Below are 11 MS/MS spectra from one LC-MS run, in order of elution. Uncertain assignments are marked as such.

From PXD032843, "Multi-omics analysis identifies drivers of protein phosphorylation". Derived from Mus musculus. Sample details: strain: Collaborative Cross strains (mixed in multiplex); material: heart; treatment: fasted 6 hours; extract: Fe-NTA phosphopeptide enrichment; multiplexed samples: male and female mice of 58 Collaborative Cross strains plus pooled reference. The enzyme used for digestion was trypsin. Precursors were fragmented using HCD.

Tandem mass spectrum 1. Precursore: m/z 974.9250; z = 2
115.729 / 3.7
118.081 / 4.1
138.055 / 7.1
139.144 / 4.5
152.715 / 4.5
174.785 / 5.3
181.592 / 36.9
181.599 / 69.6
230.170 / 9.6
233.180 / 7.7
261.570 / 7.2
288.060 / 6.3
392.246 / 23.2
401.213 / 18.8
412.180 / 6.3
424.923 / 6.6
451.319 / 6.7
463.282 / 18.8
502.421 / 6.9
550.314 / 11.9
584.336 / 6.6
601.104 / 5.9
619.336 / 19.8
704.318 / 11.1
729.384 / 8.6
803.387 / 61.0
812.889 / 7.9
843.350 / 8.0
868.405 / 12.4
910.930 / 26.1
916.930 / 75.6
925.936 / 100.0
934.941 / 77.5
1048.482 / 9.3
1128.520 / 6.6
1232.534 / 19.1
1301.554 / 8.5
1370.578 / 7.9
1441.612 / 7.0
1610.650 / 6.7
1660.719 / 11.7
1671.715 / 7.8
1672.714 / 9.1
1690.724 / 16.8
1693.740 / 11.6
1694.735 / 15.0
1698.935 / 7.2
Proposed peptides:
- [TMTpro]-SASS[Phospho]GAEGDVSSEREP 98%
Monoisotopic mass: 1947.8383 Da | Source protein: D-aminoacyl-tRNA deacylase 1 (Dtd1, Q9DD18) | Species: Mus musculus
Ions assigned: parent-H3PO4++ at 925.936, y7 at 803.387, b1 at 392.246, b4-H3PO4 at 619.336, y12 at 1232.534, y3 at 401.213, b2 at 463.282, b15-H3PO4++ at 868.405, b3 at 550.314, y6 at 704.318, b9-H3PO4 at 1048.482, y13-H3PO4 at 1301.554

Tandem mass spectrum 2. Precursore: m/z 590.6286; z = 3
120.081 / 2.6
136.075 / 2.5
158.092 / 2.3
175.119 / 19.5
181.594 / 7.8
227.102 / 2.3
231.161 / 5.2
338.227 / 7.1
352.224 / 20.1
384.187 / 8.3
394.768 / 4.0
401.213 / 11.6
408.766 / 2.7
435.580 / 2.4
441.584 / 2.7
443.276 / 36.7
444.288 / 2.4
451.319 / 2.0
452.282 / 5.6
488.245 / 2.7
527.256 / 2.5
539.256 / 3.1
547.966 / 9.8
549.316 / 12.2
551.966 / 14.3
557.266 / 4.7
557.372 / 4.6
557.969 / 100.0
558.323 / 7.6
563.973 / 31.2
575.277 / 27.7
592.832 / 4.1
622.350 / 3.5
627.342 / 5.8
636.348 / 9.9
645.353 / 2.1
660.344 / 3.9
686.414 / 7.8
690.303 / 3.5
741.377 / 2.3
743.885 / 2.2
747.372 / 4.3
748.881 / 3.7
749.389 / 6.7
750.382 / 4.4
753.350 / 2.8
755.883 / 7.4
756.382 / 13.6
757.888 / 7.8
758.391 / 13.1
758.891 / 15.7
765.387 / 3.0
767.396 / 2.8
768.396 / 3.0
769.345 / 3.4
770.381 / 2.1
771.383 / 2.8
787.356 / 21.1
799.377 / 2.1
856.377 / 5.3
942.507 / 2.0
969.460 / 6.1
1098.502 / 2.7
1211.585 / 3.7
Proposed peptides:
- [TMTpro]-RLEIS[Phospho]PDSSPER 99%
Monoisotopic mass: 1768.8681 Da | Source protein: Plakophilin-2 (Pkp2, Q9CQ73) | Species: Mus musculus
Ions assigned: parent-H3PO4+++ at 557.969, b5-H3PO4++ at 443.276, y5 at 575.277, y7 at 787.356, b3++ at 352.224, y1 at 175.119, b7-H3PO4++ at 549.316, y3 at 401.213, b9-H3PO4++ at 636.348, y3-NH3 at 384.187, b3-NH3 at 686.414, b11-H3PO4++ at 749.389, y9-H3PO4 at 969.460, y8-H3PO4 at 856.377, b1++ at 231.161, y5-H2O at 557.266, b2-NH3 at 557.372, b8-H3PO4++ at 592.832, y11-H3PO4 at 1211.585, y6 at 690.303, y7-H2O at 769.345, b4++ at 408.766, y10-H3PO4 at 1098.502, y4 at 488.245, internal PE at 227.102, y1-NH3 at 158.092

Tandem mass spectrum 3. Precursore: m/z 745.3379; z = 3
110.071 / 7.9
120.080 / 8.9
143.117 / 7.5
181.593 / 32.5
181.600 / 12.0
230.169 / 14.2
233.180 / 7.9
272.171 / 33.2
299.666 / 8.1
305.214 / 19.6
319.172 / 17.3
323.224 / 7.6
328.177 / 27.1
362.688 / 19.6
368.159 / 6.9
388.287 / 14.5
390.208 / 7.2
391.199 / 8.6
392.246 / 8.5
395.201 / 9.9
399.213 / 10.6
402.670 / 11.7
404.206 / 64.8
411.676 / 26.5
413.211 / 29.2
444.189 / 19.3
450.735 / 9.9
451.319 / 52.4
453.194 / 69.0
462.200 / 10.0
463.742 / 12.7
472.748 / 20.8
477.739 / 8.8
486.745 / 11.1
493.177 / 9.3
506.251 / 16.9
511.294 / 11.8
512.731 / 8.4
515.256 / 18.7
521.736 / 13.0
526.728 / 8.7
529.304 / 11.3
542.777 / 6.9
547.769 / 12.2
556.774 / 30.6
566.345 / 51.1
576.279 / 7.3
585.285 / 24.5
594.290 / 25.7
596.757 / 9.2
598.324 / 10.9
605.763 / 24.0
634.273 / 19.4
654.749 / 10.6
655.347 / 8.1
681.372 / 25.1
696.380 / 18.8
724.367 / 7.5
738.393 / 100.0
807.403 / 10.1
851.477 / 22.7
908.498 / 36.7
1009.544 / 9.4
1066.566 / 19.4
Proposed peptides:
- [TMTpro]-SHS[Phospho]GS[Phospho]TFGTGLGDDK[TMTpro] 95%
Monoisotopic mass: 2232.9951 Da | Source protein: Nebulette (Nebl, B7ZCI2) | Species: Mus musculus
Ions assigned: y4 at 738.393, y1 at 451.319, y2 at 566.345, y6 at 908.498, b4-H3PO4++ at 328.177, b5-H3PO4++ at 411.676, y3 at 681.372, y5 at 851.477, whole tag at 305.214, y8 at 1066.566, b2-H2O at 511.294, b2 at 529.304, b3-H3PO4 at 598.324, b9-H2O++ at 654.749, b6-H3PO4++ at 462.200, y7 at 1009.544, Imm-F at 120.080, b1 at 392.246, b3-H3PO4++ at 299.666, b4-H3PO4 at 655.347, Imm-H at 110.071, b4-H2O++ at 368.159

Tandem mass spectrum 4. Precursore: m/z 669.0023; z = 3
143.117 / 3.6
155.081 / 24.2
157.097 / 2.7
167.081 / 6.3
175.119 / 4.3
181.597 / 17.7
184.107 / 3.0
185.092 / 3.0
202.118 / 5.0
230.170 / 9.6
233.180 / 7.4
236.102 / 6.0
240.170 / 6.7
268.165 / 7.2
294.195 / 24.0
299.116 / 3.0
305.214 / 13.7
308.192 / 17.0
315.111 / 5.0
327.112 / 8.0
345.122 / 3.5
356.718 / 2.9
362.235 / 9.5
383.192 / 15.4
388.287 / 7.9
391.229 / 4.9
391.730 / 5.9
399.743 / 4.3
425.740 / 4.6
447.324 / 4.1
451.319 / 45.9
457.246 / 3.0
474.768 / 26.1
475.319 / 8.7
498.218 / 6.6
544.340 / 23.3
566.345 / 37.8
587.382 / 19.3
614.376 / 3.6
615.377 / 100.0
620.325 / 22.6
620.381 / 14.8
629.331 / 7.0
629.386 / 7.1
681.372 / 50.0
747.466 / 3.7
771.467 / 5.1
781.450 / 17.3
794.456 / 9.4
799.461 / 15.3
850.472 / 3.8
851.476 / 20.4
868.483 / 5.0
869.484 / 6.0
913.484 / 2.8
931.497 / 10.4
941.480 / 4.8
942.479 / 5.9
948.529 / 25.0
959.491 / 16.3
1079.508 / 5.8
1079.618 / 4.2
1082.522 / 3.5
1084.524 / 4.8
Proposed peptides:
- [TMTpro]-GLS[Phospho]APSC[Carbamidomethyl]PGLDDK[TMTpro] 99%
Monoisotopic mass: 2003.9884 Da | Source protein: Perilipin-1 (Plin1, Q8CGN5) | Species: Mus musculus
Ions assigned: b4-H3PO4 at 615.377, y3 at 681.372, y1 at 451.319, y2 at 566.345, y6++ at 474.768, y6 at 948.529, internal PG at 155.081, b3-H3PO4 at 544.340, y5 at 851.476, b7-H3PO4 at 959.491, internal PGLD at 383.192, b6-H3PO4 at 799.461, whole tag at 305.214, y6-NH3 at 931.497, b1 at 362.235, y4 at 794.456, b2 at 475.319, internal PSC[Carbamidomethyl]-H2O at 327.112, internal PGL at 268.165, internal PGLDD at 498.218, internal PS-H2O at 167.081, internal C[Carbamidomethyl]PG at 315.111, a2 at 447.324, internal PSC[Carbamidomethyl] at 345.122, internal PS at 185.092, internal PS-CO at 157.097

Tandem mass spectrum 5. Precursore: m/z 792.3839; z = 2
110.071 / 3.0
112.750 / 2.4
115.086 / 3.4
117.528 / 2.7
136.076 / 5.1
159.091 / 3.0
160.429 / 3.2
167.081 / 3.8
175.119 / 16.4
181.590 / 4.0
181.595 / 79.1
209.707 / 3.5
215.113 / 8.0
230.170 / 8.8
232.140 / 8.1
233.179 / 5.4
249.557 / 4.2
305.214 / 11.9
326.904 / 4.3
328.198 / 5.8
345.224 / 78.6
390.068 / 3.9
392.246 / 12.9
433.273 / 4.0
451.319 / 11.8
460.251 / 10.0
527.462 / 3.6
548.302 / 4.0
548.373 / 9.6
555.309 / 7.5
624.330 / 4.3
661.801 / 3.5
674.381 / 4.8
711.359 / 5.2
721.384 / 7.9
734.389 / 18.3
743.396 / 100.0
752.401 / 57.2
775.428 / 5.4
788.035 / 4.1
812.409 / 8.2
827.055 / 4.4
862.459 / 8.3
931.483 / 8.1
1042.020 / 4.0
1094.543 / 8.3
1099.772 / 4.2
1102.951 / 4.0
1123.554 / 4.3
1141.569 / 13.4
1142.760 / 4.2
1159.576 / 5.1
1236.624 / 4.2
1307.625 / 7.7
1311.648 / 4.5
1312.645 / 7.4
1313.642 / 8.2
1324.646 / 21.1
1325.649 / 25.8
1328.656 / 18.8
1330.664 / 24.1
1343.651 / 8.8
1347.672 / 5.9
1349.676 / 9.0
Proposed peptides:
- [TMTpro]-SYS[Phospho]STLTDLGR 95%
Monoisotopic mass: 1582.7565 Da | Source protein: Sorbin and SH3 domain-containing protein 2 (Sorbs2, Q3UTJ2) | Species: Mus musculus
Ions assigned: parent-H3PO4++ at 743.396, y3 at 345.224, y1 at 175.119, b8-H3PO4 at 1141.569, b1 at 392.246, whole tag at 305.214, y4 at 460.251, y10-H3PO4 at 1094.543, y8 at 862.459, b5-H3PO4 at 812.409, y9-H3PO4 at 931.483, y2 at 232.140, y2-NH3 at 215.113, b2 at 555.309, y3-NH3 at 328.198, y7 at 775.428, b4-H3PO4 at 711.359, Imm-Y at 136.076, y6 at 674.381, b3-H3PO4 at 624.330

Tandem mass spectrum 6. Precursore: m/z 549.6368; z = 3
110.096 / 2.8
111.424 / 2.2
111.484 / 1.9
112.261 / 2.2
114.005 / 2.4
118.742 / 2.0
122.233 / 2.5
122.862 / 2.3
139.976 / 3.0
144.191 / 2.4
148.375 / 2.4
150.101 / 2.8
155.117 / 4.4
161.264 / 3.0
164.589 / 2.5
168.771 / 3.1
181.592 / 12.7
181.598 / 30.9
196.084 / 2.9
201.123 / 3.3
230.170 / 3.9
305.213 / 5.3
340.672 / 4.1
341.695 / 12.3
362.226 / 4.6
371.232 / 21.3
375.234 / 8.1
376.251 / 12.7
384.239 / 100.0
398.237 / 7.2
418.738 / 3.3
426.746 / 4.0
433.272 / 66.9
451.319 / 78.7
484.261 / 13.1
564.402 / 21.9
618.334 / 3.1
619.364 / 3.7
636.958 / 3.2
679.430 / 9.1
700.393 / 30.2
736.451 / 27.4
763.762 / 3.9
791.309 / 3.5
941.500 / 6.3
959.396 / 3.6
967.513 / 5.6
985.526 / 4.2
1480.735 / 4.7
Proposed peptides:
- [TMTpro]-AGPTS[Phospho]LGDIK[TMTpro] 65%
- [TMTpro]-AGPT[Phospho]SLGDIK[TMTpro] 35%
Source protein: TRAF-type zinc finger domain-containing protein 1 (Trafd1, Q3UDK1) | Species: Mus musculus
Ions assigned (best match): y1 at 451.319, b2 at 433.272, b5-H3PO4 at 700.393, y4 at 736.451, y2 at 564.402, b1 at 376.251, y3 at 679.430, whole tag at 305.213, b8-H3PO4 at 985.526

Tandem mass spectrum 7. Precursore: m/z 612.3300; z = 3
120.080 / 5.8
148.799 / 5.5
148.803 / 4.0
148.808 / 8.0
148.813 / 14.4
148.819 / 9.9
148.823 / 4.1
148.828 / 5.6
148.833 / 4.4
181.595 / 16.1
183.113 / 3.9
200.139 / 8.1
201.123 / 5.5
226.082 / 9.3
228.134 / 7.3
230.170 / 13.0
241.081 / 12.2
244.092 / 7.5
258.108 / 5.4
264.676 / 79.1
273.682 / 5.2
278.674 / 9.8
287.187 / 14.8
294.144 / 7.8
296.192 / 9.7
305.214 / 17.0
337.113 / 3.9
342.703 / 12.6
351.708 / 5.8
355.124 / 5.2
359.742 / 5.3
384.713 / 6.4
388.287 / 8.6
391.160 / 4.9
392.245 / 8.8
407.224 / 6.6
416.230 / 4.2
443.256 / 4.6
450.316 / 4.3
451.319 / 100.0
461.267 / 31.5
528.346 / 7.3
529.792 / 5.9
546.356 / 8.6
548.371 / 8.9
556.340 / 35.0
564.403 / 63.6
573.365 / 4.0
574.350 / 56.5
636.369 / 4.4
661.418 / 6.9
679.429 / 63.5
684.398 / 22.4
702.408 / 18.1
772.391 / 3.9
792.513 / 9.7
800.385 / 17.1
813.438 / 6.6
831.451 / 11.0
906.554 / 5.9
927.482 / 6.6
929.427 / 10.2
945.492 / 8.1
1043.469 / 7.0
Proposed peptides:
- [TMTpro]-SS[Phospho]LQENLDLK[TMTpro] 98%
Monoisotopic mass: 1833.9734 Da | Source protein: Supervillin (Svil, Q8K4L3) | Species: Mus musculus
Ions assigned: y1 at 451.319, y2 at 564.403, y3 at 679.429, b3-H3PO4 at 574.350, b2-H3PO4 at 461.267, b4-H3PO4 at 702.408, b4 at 800.385, whole tag at 305.214, b5-H3PO4 at 831.451, b5 at 929.427, y4 at 792.513, internal EN-H2O at 226.082, b1 at 392.245, b6-H3PO4 at 945.492, internal NL-CO at 200.139, internal EN at 244.092, internal NL at 228.134, b6 at 1043.469, y3-H2O at 661.418, y5 at 906.554, internal QE at 258.108, a4 at 772.391

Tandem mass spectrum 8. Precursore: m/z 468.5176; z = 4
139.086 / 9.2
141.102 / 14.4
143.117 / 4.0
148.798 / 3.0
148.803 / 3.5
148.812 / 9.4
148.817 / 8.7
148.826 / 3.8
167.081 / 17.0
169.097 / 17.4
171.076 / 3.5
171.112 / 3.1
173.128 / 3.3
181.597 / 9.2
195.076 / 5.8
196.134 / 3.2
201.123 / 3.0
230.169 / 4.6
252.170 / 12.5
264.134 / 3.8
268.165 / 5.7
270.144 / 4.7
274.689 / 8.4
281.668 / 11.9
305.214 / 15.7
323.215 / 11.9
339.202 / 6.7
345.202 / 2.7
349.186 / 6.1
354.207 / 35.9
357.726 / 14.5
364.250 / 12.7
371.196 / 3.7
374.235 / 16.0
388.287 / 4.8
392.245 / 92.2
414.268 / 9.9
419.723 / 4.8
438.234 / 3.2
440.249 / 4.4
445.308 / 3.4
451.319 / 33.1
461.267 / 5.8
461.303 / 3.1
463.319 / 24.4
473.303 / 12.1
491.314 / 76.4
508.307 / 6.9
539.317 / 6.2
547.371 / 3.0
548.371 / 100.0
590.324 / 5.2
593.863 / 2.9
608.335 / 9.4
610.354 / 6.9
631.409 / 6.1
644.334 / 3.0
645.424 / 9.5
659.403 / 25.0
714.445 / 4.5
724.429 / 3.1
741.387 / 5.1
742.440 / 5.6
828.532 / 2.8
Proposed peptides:
- [TMTpro]-SVPAVTSLS[Phospho]PPK[TMTpro] 98%
Monoisotopic mass: 1870.0462 Da | Source protein: Nascent polypeptide-associated complex subunit alpha, muscle-specific form (Naca, P70670) | Species: Mus musculus
Ions assigned: y2 at 548.371, b1 at 392.245, b2 at 491.314, y1 at 451.319, b4 at 659.403, a2 at 463.319, internal PA at 169.097, whole tag at 305.214, y4-H3PO4++ at 357.726, internal PA-CO at 141.102, a1 at 364.250, b2-H2O at 473.303, y3++ at 323.215, y5-H3PO4++ at 414.268, y3 at 645.424, y2++ at 274.689, y7-H3PO4++ at 508.307, a4 at 631.409, internal VPA at 268.165, y4-H3PO4 at 714.445, internal AV-CO at 143.117, internal VT-CO at 173.128, internal AV at 171.112, internal VT at 201.123

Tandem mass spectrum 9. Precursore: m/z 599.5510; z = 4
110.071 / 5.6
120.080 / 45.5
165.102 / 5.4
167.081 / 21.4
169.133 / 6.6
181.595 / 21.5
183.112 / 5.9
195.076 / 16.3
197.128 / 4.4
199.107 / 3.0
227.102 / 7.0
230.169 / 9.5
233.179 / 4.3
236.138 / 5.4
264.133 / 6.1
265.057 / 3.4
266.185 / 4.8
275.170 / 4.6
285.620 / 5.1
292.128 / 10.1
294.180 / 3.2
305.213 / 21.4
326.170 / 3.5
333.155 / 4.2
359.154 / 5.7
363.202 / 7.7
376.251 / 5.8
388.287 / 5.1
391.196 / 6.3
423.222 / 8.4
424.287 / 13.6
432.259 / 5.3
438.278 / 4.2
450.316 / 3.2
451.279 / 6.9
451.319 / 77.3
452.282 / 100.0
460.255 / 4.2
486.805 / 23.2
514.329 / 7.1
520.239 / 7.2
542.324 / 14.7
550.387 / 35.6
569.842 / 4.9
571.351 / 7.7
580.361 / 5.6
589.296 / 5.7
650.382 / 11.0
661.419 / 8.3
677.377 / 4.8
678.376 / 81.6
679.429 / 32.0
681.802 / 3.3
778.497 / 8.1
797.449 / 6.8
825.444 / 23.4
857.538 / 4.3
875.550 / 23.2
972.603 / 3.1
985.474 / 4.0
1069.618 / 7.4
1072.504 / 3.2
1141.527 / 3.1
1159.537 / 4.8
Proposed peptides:
- [TMTpro]-FPEFC[Carbamidomethyl]SSPS[Phospho]PPVEVK[TMTpro] 95%
Monoisotopic mass: 2394.1828 Da | Source protein: Integrator complex subunit 3 (Ints3, Q7TPD0) | Species: Mus musculus
Ions assigned: b1 at 452.282, b3 at 678.376, y1 at 451.319, Imm-F at 120.080, y2 at 550.387, y3 at 679.429, b4 at 825.444, y6++ at 486.805, y5 at 875.550, whole tag at 305.213, a1 at 424.287, a3 at 650.382, internal PPVE at 423.222, y3-H2O at 661.419, y4 at 778.497, internal PE at 227.102, a4 at 797.449, internal PV-CO at 169.133, y8-H3PO4++ at 569.842, b7 at 1159.537, internal PV at 197.128, y5-H2O at 857.538, y5++ at 438.278, b5 at 985.474, internal PVE at 326.170, internal PS[Phospho] at 265.057, internal PPV at 294.180, b6 at 1072.504, y6 at 972.603, b7-H2O at 1141.527, internal PE-CO at 199.107

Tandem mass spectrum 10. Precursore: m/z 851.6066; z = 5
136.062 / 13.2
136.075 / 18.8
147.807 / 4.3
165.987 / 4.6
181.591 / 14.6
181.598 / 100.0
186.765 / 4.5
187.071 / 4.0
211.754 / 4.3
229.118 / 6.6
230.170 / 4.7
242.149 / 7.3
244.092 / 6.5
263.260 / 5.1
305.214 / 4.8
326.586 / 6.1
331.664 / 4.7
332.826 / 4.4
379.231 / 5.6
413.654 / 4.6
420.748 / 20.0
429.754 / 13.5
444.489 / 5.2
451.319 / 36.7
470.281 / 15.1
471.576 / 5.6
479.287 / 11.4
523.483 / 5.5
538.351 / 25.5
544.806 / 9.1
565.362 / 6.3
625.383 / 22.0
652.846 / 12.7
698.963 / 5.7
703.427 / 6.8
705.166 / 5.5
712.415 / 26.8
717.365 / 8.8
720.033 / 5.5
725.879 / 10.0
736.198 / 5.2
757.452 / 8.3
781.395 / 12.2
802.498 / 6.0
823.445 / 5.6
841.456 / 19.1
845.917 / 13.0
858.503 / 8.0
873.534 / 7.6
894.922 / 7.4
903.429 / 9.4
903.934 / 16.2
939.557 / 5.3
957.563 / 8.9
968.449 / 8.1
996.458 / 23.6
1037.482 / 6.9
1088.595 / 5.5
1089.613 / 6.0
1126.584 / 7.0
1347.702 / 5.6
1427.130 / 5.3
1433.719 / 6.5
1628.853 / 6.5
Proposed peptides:
- [TMTpro]-THTLTVMTDEQEDEGVYTC[Carbamidomethyl]VATNEVGEVESSSK[TMTpro] 99%
Monoisotopic mass: 4253.0125 Da | Source protein: Titin (Ttn, A2ASS6) | Species: Mus musculus
Ions assigned: y1 at 451.319, y4 at 712.415, y2 at 538.351, b15++ at 996.458, y3 at 625.383, b5-H2O++ at 420.748, y5 at 841.456, Imm-Y at 136.075, b13++ M+1 at 903.934, b6-H2O++ at 470.281, b5++ at 429.754, b12++ at 845.917, b9++ at 652.846, b11++ at 781.395, b6++ at 479.287, b13++ at 903.429, b7++ at 544.806, b6 at 957.563, b10++ at 717.365, b4 at 757.452, b5 at 858.503, b13-NH3++ at 894.922, y8 at 1126.584, b16-NH3++ at 1037.482, internal EV at 229.118, b10 at 1433.719, internal NE at 244.092, y5-H2O at 823.445, b4++ at 379.231, b7 at 1088.595, b6-H2O at 939.557, whole tag at 305.214, internal EG at 187.071

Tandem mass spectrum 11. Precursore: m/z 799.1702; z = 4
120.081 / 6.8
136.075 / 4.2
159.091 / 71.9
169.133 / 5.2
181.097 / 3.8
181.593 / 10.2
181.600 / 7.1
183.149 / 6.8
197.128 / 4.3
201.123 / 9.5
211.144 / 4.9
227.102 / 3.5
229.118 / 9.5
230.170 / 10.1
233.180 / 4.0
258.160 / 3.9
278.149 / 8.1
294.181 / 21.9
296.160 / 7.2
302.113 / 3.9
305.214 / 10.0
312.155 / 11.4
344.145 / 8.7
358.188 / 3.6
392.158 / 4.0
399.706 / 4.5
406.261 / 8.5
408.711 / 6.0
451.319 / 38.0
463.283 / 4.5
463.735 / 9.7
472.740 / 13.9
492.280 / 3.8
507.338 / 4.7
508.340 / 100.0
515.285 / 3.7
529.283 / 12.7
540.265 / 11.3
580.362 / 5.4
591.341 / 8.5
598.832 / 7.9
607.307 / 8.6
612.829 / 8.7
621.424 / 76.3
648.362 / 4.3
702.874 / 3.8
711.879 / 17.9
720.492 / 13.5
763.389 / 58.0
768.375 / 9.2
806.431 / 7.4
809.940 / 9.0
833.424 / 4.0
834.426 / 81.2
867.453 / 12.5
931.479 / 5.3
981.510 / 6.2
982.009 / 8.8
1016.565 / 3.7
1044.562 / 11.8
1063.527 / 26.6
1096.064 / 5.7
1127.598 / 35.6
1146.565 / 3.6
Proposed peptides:
- [TMTpro]-TGQGDAPLT[Phospho]PPTPVDLDLDWVLGK[TMTpro] 95%
Monoisotopic mass: 3192.6605 Da | Source protein: Phosphoribosylformylglycinamidine synthase (Pfas, Q5SUR0) | Species: Mus musculus
Ions assigned: y2 at 508.340, b6 at 834.426, y3 at 621.424, Imm-W at 159.091, b5 at 763.389, y1 at 451.319, b9-H3PO4 at 1127.598, y4 at 720.492, b8 at 1044.562, internal PVD at 312.155, internal PVDLD at 540.265, whole tag at 305.214, internal DL-CO at 201.123, internal DL at 229.118, internal DLD at 344.145, internal PPTPVD at 607.307, b3 at 591.341, b1 at 406.261, internal PPT-H2O at 278.149, a6 at 806.431, internal PPT at 296.160, internal PL-CO at 183.149, b7 at 931.479, internal PV-CO at 169.133, internal PL at 211.144, b2 at 463.283, b4 at 648.362, internal PV at 197.128, internal PLT[Phospho] at 392.158, internal DW at 302.113, internal PPTPV at 492.280, a8 at 1016.565